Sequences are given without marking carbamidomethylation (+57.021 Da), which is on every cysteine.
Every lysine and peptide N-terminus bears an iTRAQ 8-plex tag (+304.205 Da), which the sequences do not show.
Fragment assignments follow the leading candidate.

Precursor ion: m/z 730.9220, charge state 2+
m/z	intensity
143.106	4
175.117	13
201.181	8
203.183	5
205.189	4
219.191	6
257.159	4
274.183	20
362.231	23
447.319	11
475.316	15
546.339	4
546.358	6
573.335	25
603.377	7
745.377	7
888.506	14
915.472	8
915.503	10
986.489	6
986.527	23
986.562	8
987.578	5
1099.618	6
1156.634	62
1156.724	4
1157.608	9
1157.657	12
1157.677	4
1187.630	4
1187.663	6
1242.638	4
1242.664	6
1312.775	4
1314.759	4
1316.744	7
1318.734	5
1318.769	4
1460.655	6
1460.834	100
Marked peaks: y1 at 175.12; y2 at 274.18; y5 at 573.34; y7 at 745.38; y9 at 915.50; y10 at 986.53; y11 at 1099.62; b1 at 362.23; b2 at 475.32; b3 at 546.36; b4 at 603.38; b7 at 888.51; b8 at 987.58; b10 at 1187.66; y2-NH3 at 257.16; a2 at 447.32; prec at 1460.83
Ranked matches:
* GIAGLGDVAEVR	secure, 99%
Modified residues: only the fixed ones | Molecular formula: C56[13C]7H109N18[15N]O20 | Explained intensity: 61% | Backbone bonds with an ion: 9 of 11 | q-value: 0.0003 | Taxon: Felis catus | Precursor neutral mass: 1459.829 Da | Order taken from the database: G6-D7, A9-E10

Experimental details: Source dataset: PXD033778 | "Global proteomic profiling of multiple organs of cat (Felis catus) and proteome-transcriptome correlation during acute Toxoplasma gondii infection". The sample derives from Felis catus. The sample: time: 7 days post-infection. Protease for the digest: trypsin. Mass spectrometer used: TripleTOF 5600.